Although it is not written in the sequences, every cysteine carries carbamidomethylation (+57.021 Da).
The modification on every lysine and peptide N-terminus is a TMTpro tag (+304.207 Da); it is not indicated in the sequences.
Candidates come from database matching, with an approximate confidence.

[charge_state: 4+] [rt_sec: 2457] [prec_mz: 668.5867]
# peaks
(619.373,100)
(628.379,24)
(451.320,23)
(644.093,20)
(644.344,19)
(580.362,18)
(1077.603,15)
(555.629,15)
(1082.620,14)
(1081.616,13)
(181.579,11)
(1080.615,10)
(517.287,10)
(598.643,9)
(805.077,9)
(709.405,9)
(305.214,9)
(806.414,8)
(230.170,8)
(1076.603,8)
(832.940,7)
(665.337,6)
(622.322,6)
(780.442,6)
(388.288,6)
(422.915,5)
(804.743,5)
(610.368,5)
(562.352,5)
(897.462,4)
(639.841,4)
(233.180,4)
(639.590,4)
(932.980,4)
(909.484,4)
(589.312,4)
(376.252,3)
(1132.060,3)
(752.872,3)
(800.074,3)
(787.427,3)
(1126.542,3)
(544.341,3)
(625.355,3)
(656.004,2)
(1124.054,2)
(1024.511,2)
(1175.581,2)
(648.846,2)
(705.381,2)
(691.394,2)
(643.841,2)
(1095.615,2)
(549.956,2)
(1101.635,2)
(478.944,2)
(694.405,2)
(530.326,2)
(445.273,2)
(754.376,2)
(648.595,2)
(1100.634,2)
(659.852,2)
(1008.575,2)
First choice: ERDKEVS[+79.9663]DDEAEEK
How sure: near certain, 99%
Modifications: phosphorylation on S7
Elemental formula: C90[13C]21H183N22[15N]6O44P
Matched intensity: 28%
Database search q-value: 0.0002
Species: Mus musculus
Neutral mass: 2670.318 Da
Peak identities: intact tag 305.214 | b5^3+ 422.915 | y1 451.320 | y2-H2O 562.352 | y2 580.362 | b5-NH3^2+ 625.355 | precursor-H3PO4^4+ 644.093 | precursor-H3PO4^4+ isotope 644.344 | y3-H2O 691.394 | b3 705.381 | y3 709.405 | y4 780.442 | b9-H3PO4^2+ 832.940 | b10-H3PO4^2+ 897.462 | y5 909.484 | b11-H3PO4^2+ 932.980 | y6 1024.511

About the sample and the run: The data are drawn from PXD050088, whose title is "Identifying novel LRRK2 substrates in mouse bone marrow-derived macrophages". Origin (species): Mus musculus. Conditions of this sample: material: bone marrow-derived macrophages. Digestion was done with trypsin. Mass spectrometer: Orbitrap Eclipse. Fragmentation method: HCD.